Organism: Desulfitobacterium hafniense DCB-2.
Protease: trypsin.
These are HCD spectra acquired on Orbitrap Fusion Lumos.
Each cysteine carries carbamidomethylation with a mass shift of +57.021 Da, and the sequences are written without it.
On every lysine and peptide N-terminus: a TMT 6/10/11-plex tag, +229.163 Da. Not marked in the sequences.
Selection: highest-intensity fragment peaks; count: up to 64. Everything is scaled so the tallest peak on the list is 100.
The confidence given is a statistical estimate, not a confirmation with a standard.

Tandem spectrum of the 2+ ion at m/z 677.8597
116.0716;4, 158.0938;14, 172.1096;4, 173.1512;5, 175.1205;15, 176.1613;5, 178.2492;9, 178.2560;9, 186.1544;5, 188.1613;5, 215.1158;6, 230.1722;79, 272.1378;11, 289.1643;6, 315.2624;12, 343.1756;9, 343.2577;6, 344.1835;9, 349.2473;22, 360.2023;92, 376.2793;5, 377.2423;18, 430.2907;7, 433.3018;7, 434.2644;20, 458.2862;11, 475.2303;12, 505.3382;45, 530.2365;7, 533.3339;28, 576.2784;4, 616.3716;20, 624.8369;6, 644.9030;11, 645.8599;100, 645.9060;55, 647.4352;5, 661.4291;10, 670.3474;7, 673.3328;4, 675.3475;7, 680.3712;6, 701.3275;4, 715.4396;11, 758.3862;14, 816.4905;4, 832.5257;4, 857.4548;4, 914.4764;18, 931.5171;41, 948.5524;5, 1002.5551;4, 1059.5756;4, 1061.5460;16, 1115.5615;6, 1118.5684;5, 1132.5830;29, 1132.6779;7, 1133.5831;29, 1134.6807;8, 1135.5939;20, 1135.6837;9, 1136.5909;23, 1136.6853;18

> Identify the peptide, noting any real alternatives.
FGVM(ox)VTDAGGR
Assignment confidence: firm, 99%

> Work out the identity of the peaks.
* 645.8599 = parent-CH4SO++
* 360.2023 = y4
* 230.1722 = whole tag
* 505.3382 = a3
* 931.5171 = b7-CH4SO
* 533.3339 = b3
* 349.2473 = a1
* 616.3716 = b4-CH4SO
* 434.2644 = b2
* 377.2423 = b1
* 914.4764 = y10-CH4SO
* 175.1205 = y1
* 158.0938 = y1-NH3
* 758.3862 = y8-CH4SO
* 475.2303 = y5
* 272.1378 = y3-NH3
* 715.4396 = b5-CH4SO
* 343.1756 = y4-NH3
* 675.3475 = y7
* 215.1158 = y2-NH3
* 289.1643 = y3
* 680.3712 = b4
* 1002.5551 = b8-CH4SO
* 816.4905 = b6-CH4SO
* 1059.5756 = b9-CH4SO
* 576.2784 = y6
* 857.4548 = y9-CH4SO

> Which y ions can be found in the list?
y1, y3, y4, y5, y6 and y7.

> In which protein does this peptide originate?
Glucose-1-phosphate adenylyltransferase (glgC, B8G1G5), residues 164 to 174.